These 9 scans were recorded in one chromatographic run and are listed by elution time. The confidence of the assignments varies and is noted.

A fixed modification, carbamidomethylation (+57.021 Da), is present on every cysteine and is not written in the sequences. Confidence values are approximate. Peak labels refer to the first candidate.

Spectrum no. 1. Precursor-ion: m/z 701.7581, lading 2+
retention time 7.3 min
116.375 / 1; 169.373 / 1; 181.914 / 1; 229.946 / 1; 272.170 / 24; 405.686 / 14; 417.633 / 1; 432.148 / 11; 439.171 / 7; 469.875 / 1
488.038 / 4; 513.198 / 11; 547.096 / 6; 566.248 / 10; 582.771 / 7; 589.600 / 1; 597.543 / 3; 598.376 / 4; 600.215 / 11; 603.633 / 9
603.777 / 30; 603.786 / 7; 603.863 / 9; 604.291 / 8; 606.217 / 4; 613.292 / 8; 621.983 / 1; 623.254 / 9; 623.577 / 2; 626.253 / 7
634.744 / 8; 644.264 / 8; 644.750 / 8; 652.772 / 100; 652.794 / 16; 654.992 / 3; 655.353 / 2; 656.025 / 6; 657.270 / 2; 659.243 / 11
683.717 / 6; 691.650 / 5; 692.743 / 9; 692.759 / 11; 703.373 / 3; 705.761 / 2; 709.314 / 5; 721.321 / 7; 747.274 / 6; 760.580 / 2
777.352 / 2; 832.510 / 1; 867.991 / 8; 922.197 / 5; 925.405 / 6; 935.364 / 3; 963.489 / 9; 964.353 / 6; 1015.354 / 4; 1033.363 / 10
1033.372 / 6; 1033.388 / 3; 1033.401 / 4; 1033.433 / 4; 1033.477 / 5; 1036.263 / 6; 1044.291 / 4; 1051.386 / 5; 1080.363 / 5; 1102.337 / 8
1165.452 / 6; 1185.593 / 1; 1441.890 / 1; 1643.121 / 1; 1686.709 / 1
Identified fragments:
652.772 → parent-98^2
272.170 → y2
692.759 → parent-18^2
1033.363 → b8-98
439.171 → y3
721.321 → b6
964.353 → b7
935.364 → y6
Top candidate: S[Phospho]RGSPRY[Phospho]S[Phospho]PR
Reliability: 0.15
Alternatives: SRGS[Phospho]PRY[Phospho]S[Phospho]PR (0.10); S[Phospho]RGS[Phospho]PRYS[Phospho]PR (0.10)
Positional isomers that this scan does not fully resolve.

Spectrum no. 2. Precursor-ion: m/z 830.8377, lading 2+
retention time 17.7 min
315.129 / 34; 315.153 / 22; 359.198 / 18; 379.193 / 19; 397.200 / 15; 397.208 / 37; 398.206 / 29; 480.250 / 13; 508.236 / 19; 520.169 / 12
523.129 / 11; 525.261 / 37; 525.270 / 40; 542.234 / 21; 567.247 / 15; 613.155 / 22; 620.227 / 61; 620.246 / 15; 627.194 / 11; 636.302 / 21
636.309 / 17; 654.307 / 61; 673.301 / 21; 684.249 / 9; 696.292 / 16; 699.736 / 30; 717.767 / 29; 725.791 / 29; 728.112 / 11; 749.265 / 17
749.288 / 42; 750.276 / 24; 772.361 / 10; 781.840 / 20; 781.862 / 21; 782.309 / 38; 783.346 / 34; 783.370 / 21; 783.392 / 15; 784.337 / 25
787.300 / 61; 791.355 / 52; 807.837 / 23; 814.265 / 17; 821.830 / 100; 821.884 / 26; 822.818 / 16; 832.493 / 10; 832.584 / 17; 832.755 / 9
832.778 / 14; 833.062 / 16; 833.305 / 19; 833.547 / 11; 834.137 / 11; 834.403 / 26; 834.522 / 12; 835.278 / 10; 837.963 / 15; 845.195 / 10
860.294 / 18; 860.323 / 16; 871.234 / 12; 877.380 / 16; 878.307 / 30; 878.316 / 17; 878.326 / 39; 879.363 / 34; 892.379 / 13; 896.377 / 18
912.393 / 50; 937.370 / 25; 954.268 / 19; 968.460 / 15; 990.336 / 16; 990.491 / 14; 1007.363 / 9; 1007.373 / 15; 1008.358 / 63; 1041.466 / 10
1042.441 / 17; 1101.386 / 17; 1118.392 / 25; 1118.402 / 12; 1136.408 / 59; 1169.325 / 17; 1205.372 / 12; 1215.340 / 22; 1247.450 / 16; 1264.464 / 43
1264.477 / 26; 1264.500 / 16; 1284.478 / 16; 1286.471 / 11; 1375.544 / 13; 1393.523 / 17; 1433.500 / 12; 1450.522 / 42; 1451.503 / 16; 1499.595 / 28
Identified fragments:
821.830 → parent-18^2
654.307 → b6
620.227 → y4
1136.408 → y8
912.393 → b8
1264.464 → y9
1450.522 → y11
525.270 → b5
782.309 → y12^2
397.208 → b4
783.346 → b7
315.129 → internal GEQ
1118.392 → y8-18
636.302 → b6-18
781.840 → parent-98^2
508.236 → b5-17
379.193 → b4-18
359.198 → y3-18
860.294 → y6-18
878.316 → y6
1393.523 → y10
749.265 → y5
990.336 → y7-17
1247.450 → y9-17
1284.478 → b10
1433.500 → y11-17
1007.363 → y7
Top candidate: PIGEQEEEEY[Phospho]ETK
Reliability: 0.99
Backbone bonds with an ion: 10 of 12
Protein match: E3 ubiquitin-protein ligase HECTD1 (HECTD1, Q9ULT8)
Organism: Homo sapiens

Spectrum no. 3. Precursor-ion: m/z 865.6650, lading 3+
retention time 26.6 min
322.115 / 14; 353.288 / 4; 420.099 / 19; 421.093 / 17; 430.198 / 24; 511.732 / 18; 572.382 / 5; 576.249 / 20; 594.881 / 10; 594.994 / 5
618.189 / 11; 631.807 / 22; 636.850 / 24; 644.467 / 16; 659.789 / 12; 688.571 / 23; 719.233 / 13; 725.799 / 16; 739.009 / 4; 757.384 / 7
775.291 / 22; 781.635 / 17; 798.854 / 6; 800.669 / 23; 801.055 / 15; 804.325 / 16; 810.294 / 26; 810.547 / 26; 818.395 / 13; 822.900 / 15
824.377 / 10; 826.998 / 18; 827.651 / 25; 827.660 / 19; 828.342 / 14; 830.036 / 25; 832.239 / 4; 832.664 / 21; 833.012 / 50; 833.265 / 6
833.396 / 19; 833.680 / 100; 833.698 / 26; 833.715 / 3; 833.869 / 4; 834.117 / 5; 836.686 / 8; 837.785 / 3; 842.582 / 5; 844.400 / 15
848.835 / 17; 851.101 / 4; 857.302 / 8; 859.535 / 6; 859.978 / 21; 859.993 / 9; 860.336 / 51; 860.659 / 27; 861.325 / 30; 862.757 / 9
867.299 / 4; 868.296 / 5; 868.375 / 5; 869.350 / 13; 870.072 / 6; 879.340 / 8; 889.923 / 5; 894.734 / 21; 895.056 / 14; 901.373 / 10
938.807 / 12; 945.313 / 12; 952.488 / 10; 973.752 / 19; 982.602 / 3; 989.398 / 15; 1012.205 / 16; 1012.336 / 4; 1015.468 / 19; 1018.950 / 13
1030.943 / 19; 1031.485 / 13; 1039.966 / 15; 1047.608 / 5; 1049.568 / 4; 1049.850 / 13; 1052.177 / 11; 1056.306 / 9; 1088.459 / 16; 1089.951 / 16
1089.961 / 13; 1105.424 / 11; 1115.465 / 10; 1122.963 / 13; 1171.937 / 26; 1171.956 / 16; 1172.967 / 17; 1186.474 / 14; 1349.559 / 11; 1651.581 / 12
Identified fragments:
833.012 → parent-98^3
576.249 → y7^2
420.099 → b3
511.732 → y6^2
781.635 → y17^3
1171.956 → y17^2
1088.459 → y16^2
989.398 → y14^2
322.115 → b3-98
1122.963 → y17-98^2
618.189 → b5
859.993 → parent-17^3
Top candidate: DHS[Phospho]PTPSVFNS[Phospho]DEERY[Phospho]RYR
Reliability: 0.15
Alternatives: DHS[Phospho]PTPSVFNS[Phospho]DEERYRY[Phospho]R (0.10); DHS[Phospho]PTPS[Phospho]VFNSDEERY[Phospho]RYR (0.10); DHS[Phospho]PTPS[Phospho]VFNSDEERYRY[Phospho]R (0.10)
Positional isomers that this scan does not fully resolve.

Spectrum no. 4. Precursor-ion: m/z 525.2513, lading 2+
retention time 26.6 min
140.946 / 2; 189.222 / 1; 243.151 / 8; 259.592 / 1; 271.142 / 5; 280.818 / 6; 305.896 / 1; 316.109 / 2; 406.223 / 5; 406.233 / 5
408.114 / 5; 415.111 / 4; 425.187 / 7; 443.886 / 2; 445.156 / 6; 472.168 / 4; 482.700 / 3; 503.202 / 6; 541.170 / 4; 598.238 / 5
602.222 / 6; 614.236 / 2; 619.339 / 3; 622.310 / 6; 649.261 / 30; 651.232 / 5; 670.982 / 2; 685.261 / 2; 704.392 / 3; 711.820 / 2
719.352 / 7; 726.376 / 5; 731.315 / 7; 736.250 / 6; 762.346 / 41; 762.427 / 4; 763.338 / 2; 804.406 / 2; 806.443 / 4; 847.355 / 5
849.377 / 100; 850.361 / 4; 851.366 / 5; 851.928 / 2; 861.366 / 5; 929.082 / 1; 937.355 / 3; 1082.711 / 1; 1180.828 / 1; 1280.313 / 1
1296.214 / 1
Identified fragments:
849.377 → y7
762.346 → y6
649.261 → y5
425.187 → y7^2
731.315 → b6
406.233 → y4
Top candidate: SLSLY[Phospho]SATK
Reliability: 0.95
Backbone bonds with an ion: 5 of 8
Protein match: Mitotic deacetylase-associated SANT domain protein (MIDEAS, Q6PJG2)
Organism: Homo sapiens

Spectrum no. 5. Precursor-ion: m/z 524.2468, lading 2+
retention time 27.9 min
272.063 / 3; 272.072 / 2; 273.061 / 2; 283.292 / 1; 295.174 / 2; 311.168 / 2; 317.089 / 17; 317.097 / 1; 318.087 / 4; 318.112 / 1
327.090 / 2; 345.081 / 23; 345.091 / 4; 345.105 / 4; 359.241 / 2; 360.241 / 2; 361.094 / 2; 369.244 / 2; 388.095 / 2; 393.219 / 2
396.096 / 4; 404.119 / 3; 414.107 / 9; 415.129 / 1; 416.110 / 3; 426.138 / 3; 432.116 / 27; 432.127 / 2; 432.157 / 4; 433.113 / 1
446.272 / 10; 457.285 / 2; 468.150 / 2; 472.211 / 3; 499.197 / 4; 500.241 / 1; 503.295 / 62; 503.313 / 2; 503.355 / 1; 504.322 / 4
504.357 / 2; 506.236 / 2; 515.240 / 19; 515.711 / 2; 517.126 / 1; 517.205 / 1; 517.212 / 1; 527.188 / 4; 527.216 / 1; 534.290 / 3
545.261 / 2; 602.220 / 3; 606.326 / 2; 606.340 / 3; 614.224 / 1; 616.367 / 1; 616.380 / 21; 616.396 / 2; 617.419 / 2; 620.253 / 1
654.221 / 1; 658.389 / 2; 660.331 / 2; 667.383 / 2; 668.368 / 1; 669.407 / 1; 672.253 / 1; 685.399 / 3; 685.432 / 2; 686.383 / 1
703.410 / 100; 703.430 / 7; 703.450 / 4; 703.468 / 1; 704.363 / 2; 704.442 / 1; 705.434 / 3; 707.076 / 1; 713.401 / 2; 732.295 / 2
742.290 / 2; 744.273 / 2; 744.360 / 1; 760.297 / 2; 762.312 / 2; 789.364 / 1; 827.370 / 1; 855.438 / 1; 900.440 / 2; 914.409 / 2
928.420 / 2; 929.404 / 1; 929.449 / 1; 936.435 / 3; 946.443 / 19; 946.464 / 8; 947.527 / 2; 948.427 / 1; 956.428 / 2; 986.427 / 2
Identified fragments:
703.410 → y7
503.295 → y5
432.116 → b3
345.081 → b2
616.380 → y6
946.443 → y8
515.240 → parent-18^2
317.089 → a2
446.272 → y4
414.107 → b3-18
527.188 → b4-18
404.119 → a3
685.399 → y7-18
602.220 → b5
359.241 → y3
928.420 → y8-18
760.297 → b7
742.290 → b7-18
732.295 → a7
929.404 → y8-17
686.383 → y7-17
Top candidate: TY[Phospho]SLGSALR
Reliability: 0.99
Backbone bonds with an ion: 7 of 8
Protein match: Vimentin (VIM, P08670)
Organism: Homo sapiens

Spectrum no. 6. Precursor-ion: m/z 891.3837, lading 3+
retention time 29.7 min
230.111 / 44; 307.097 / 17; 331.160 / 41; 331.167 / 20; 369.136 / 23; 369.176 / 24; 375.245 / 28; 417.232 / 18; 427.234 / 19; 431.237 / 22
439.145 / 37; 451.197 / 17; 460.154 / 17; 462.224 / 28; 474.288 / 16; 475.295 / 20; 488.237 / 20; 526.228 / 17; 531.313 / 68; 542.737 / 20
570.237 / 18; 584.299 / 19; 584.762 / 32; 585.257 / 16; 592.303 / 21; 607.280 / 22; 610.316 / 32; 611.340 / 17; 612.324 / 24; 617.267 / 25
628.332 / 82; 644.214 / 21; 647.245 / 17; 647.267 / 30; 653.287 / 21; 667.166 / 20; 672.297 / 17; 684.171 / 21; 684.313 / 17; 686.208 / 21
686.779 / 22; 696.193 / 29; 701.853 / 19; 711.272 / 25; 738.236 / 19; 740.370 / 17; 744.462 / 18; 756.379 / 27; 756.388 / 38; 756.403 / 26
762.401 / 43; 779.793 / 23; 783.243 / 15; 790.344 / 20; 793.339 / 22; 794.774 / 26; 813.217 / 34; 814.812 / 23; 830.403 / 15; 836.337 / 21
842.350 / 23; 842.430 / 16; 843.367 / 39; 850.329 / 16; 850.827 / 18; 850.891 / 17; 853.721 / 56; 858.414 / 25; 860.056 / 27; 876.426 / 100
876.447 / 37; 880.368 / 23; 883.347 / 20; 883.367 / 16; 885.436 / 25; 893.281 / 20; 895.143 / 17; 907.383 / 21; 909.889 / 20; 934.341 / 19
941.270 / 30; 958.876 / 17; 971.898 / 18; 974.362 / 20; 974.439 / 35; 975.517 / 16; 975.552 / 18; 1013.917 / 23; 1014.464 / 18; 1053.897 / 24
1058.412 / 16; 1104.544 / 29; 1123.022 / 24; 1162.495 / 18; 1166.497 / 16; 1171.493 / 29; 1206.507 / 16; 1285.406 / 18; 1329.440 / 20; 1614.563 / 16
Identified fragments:
876.426 → y8
628.332 → b6
531.313 → y5
230.111 → b2
331.160 → b3
756.388 → b7
610.316 → b6-18
1171.493 → y20^2
1104.544 → y10
858.414 → y8-18
885.436 → b8
1013.917 → y17-18^2
909.889 → y16-98^2
1014.464 → b9
1162.495 → y20-18^2
958.876 → y16^2
975.517 → y9
474.288 → y4
Top candidate: TQTPTVQEES[Phospho]EEEEVDETGVEVK
Reliability: 0.99
Backbone bonds with an ion: 11 of 22

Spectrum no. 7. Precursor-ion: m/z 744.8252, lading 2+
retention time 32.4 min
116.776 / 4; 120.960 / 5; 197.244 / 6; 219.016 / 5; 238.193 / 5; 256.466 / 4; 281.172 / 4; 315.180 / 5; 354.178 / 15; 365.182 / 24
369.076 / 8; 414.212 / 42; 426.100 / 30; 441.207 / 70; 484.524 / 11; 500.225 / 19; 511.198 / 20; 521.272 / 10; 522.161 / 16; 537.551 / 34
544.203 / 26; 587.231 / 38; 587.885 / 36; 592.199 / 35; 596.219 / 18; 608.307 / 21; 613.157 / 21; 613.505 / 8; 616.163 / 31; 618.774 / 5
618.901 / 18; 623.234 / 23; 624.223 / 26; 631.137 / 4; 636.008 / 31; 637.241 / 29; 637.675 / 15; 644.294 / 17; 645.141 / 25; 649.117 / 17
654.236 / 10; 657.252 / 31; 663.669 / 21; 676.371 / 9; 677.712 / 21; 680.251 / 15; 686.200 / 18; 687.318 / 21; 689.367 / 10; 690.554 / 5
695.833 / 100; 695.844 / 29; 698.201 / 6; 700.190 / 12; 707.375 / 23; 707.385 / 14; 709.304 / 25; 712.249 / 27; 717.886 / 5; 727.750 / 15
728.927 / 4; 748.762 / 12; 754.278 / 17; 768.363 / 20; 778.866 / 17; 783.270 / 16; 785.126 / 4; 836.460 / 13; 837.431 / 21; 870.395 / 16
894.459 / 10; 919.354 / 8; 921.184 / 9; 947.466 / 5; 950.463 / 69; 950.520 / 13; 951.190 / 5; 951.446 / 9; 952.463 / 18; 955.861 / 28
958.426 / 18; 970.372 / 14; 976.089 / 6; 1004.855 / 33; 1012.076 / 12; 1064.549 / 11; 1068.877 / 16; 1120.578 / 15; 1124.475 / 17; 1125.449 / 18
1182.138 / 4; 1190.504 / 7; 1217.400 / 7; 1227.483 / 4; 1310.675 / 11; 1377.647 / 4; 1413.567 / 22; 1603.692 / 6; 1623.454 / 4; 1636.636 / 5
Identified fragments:
695.833 → parent-98^2
441.207 → b5-98
950.463 → y10
426.100 → b4
365.182 → y3
707.375 → y7
608.307 → y6
596.219 → b6
1124.475 → b12
522.161 → b5-17
870.395 → b10-98
1120.578 → y12
521.272 → y5
689.367 → y7-18
369.076 → b3
Top candidate: S[Phospho]NSGLGGEVSGVMSK
Reliability: 0.90
Alternatives: SNS[Phospho]GLGGEVSGVMSK (0.05)
Positional isomers that this scan does not fully resolve.
Backbone bonds with an ion: 8 of 14
Protein match: LIM domain-containing protein 1 (LIMD1, Q9UGP4)
Organism: Homo sapiens

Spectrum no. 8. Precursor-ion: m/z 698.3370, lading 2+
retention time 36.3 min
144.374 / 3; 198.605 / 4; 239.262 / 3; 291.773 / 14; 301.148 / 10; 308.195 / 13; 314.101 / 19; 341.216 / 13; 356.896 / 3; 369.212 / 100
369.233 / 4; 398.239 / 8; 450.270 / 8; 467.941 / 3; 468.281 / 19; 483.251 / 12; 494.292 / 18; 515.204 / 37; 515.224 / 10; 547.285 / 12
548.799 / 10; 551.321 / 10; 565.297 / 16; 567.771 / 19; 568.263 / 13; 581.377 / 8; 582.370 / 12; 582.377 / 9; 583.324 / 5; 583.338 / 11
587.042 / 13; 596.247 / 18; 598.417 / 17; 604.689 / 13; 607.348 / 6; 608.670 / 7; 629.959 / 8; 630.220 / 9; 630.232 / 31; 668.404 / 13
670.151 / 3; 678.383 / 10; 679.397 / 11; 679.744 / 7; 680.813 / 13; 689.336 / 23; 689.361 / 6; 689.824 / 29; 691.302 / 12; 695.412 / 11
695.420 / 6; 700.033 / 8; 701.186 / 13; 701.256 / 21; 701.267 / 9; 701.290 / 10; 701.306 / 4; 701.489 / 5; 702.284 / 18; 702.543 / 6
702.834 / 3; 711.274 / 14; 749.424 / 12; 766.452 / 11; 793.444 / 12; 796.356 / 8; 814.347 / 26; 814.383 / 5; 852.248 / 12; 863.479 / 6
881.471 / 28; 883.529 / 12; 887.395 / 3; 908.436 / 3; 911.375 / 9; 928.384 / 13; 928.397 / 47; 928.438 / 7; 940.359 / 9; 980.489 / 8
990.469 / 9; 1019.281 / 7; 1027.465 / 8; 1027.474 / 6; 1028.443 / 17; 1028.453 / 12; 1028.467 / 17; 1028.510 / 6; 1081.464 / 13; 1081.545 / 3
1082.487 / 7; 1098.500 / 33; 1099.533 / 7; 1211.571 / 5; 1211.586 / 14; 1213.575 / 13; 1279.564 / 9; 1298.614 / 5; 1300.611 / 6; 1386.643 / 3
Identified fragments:
369.212 → b4
928.397 → y7
515.204 → y3
1098.500 → y9
630.232 → y4
689.824 → parent-17^2
881.471 → b9
814.347 → y6
689.336 → parent-18^2
468.281 → b5
565.297 → b6-17
1211.586 → y10
1081.464 → y9-17
749.424 → b8-17
766.452 → b8
695.412 → b7
678.383 → b7-17
701.267 → y5
911.375 → y7-17
1027.465 → y8
450.270 → b5-18
398.239 → internal LAVN
1298.614 → y11
Top candidate: PSLAVNLADPY[Phospho]R
Reliability: 0.99
Backbone bonds with an ion: 9 of 11
Protein match: Transcription factor JunB (JUNB, P17275)
Organism: Homo sapiens

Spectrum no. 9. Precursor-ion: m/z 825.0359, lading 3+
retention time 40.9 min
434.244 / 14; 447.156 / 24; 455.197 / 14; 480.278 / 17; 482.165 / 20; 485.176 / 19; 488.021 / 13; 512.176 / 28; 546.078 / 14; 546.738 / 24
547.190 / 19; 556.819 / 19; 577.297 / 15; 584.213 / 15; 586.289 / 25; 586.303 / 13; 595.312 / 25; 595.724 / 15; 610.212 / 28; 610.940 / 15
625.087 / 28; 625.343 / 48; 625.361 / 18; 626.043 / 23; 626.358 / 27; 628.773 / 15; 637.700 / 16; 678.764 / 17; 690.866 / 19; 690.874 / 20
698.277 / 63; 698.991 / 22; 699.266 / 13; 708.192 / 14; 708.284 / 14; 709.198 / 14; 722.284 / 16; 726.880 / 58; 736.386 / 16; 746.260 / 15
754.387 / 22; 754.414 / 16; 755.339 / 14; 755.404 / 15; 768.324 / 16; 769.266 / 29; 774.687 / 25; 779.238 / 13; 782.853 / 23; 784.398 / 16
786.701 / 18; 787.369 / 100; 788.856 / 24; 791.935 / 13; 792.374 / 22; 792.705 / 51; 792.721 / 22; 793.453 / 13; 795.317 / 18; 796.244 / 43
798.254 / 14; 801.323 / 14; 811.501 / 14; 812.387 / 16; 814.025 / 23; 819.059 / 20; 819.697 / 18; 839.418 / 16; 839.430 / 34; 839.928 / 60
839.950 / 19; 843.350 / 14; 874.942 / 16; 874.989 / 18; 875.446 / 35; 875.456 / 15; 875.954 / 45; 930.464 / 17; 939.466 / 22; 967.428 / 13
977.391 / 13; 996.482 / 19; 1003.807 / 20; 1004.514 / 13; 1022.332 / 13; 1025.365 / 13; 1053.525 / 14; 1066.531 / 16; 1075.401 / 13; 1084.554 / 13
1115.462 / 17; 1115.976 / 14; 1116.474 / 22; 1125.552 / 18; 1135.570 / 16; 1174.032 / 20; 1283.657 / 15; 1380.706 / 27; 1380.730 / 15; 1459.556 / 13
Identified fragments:
698.277 → b7-98
839.928 → y15^2 13C
792.705 → parent-98^3 13C
625.343 → y5
796.244 → b7
839.430 → y15^2
1380.706 → y12
939.466 → y17^2
754.387 → y6
792.374 → parent-98^3
690.866 → y12^2
795.317 → b8-98
930.464 → y17-18^2
1115.462 → b20^2
1066.531 → y9-17
874.942 → y16^2
736.386 → y6-18
1283.657 → y11
434.244 → y7^2
708.192 → b6-17
1022.332 → b9
1459.556 → b14-18
Top candidate: QDGS[Phospho]QEAPEAPLSSELEPFHPK
Reliability: 0.99
Backbone bonds with an ion: 10 of 21
Protein match: Mediator of DNA damage checkpoint protein 1 (MDC1, Q14676)
Organism: Homo sapiens

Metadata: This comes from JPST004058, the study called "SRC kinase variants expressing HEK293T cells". Sample: Homo sapiens. Recorded for this sample: strain: HEK293T; material: cell lysate; extract: TiO2 phosphopeptide enrichment. Proteins were proteolysed with trypsin.